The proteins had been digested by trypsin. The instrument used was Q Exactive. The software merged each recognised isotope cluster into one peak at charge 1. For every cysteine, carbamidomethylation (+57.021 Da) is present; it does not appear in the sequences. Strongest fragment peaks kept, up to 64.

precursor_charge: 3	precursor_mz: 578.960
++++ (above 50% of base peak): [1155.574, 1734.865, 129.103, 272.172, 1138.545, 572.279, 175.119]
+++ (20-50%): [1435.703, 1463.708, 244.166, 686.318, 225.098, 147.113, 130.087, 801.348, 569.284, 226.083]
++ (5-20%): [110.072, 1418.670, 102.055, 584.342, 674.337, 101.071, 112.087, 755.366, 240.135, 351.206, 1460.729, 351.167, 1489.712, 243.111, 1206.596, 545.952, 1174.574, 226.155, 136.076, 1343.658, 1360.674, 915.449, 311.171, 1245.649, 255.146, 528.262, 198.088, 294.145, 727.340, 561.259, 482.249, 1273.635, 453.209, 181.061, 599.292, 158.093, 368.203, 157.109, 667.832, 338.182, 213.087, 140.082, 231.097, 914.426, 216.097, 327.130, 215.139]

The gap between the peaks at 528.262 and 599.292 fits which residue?
Taking the difference yields 71.030, in agreement with alanine (A), residue mass 71.037.

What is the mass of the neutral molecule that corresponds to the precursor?
The m/z less the proton mass (1.00728), all multiplied by 3, is 1733.858 Da.

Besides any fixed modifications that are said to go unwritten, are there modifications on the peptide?
No modification to report.

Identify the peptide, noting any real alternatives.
{"RDGGAAAAGPRPEQEPR": "99%"}

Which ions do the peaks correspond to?
- imm(Q), 101.071
- imm(E), 102.055
- imm(R-NH3), 112.087
- y1-H2O, 157.109
- y1-NH3, 158.093
- y1, 175.119
- y2-NH3, 255.146
- y2, 272.172
- b11-NH3++, 482.249
- b6, 528.262
- b7, 599.292
- b14++, 667.832
- b9, 727.340
- y6, 755.366
- b13, 1206.596
- a15, 1435.703
- b15, 1463.708
- precursor, 1734.865

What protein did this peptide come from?
E3 ubiquitin-protein ligase RNF169 (RNF169, Q8NCN4), residues 145 to 161.

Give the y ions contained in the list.
y1, y2 and y6.

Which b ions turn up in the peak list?
b6, b7, b9, b13, b14 and b15.

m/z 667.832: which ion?
m/z 667.832 is b14++: the first 14 residues (RDGGAAAAGPRPEQ), charge 2+.